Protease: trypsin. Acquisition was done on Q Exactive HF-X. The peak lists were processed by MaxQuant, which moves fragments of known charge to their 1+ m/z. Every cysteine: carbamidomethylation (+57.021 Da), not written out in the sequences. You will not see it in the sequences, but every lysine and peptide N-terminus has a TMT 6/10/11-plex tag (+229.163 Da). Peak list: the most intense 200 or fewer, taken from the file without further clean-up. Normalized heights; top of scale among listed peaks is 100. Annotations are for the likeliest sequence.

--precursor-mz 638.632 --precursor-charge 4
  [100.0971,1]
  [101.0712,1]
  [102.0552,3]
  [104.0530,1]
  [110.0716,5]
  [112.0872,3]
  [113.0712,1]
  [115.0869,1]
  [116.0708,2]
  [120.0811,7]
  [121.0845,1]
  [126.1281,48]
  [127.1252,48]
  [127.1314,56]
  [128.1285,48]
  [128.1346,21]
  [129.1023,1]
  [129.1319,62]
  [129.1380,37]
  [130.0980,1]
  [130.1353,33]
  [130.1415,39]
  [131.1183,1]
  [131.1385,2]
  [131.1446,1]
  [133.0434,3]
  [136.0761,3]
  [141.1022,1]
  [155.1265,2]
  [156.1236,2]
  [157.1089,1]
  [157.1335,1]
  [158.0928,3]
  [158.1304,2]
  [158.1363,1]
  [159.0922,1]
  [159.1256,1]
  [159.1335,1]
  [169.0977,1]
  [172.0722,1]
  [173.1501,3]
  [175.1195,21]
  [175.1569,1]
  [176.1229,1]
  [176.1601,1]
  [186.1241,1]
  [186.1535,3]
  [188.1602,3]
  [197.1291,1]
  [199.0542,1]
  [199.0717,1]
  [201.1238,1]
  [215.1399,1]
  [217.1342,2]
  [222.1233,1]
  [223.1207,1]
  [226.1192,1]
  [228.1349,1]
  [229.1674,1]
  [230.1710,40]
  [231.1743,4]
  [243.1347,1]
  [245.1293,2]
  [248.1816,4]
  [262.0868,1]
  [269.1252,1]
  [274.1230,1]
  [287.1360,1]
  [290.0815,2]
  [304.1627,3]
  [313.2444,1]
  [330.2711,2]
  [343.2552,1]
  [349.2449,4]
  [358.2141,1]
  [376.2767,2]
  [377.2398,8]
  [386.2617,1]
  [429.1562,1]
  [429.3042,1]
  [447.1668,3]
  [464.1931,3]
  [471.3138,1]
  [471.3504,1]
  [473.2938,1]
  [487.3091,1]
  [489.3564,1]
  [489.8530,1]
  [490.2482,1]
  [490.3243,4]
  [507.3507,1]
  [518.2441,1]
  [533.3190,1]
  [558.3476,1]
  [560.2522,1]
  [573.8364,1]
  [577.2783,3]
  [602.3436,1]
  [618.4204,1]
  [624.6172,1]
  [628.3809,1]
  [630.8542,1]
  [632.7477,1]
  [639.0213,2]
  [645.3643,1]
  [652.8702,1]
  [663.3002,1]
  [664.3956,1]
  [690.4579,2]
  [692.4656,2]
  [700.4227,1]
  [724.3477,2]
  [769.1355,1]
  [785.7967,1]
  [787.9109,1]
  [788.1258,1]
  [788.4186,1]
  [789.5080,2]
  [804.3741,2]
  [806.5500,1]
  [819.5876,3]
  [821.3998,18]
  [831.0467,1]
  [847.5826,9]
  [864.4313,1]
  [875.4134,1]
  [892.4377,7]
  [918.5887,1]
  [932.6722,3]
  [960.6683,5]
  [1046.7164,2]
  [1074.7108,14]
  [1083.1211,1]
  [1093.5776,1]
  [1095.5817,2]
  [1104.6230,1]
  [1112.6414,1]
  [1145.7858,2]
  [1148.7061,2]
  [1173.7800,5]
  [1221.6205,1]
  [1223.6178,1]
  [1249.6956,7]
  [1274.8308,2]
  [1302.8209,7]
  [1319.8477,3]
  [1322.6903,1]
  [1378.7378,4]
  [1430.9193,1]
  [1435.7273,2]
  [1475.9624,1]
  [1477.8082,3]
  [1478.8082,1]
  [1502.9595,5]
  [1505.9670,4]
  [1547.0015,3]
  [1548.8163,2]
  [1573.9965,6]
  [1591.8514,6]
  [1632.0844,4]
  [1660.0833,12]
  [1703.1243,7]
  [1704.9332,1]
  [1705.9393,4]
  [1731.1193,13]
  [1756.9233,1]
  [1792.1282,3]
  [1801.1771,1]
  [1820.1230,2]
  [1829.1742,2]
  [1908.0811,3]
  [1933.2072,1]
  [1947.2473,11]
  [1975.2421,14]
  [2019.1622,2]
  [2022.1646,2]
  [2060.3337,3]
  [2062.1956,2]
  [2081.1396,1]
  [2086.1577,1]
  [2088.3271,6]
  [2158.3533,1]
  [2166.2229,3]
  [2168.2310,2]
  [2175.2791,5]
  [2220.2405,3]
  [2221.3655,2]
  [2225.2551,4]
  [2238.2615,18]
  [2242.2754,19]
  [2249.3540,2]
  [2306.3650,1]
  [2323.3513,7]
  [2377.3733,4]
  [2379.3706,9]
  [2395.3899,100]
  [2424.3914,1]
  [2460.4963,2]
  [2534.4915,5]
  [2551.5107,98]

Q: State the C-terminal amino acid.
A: R, arginine.

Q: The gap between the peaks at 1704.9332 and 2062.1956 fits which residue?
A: The step is 357.2624; lysine (K) with a TMT 6/10/11-plex tag has residue mass 357.2579 and matches it.

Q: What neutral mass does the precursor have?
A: Mass (neutral) 2550.499 Da, computed as (m/z − 1.00728) × 4.

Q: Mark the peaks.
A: 175.1195 = y1 +R; 304.1627 = y2 +E; 464.1931 = y3 +C; 577.2783 = y4 +L; 724.3477 = y5 +F; 821.3998 = y6 +P; 892.4377 = y7 +A; 1249.6956 = y8 +K; 1378.7378 = y9 +E; 1477.8082 = y10 +V; 1591.8514 = y11 +N; 1704.9332 = y12 +L; 2062.1956 = y13 +K; 2175.2791 = y14 +L; 377.2398 = b1 +F; 490.3243 = b2 +L; 847.5826 = b3 +K; 960.6683 = b4 +L; 1074.7108 = b5 +N; 1173.7800 = b6 +V; 1302.8209 = b7 +E; 1660.0833 = b8 +K; 1731.1193 = b9 +A; 1975.2421 = b11 +PF; 2088.3271 = b12 +L; 157.1089 = y1-H2O; 158.0928 = y1-NH3; 287.1360 = y2-NH3; 447.1668 = y3-NH3; 560.2522 = y4-NH3; 804.3741 = y6-NH3; 875.4134 = y7-NH3; 787.9109 = y11-NH3^2; 349.2449 = a1; 819.5876 = a3; 932.6722 = a4; 1046.7164 = a5; 1145.7858 = a6; 1274.8308 = a7; 1632.0844 = a8; 1703.1243 = a9; 1947.2473 = a11; 2060.3337 = a12; 2551.5107 = precursor; 358.2141 = int. PFL; 518.2441 = int. PFLC; 558.3476 = int. EKA; 700.4227 = int. NVEK; 102.0552 = imm(E); 112.0872 = imm(R-NH3); 120.0811 = imm(F); 133.0434 = imm(C(cam)); 230.1710 = whole tag; 126.1281 = tag reporter; 127.1252 = tag reporter; 127.1314 = tag reporter; 128.1285 = tag reporter; 128.1346 = tag reporter; 129.1319 = tag reporter; 129.1380 = tag reporter; 130.1353 = tag reporter; 130.1415 = tag reporter; 131.1385 = tag reporter; 131.1446 = tag reporter; 121.0845 = imm(F) 13C; 176.1229 = y1 13C; 231.1743 = whole tag 13C; 788.4186 = y11-NH3^2 13C; 1478.8082 = y10 13C

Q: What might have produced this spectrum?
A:
1) FLKLNVEKAPFLCER [near certain, 99%]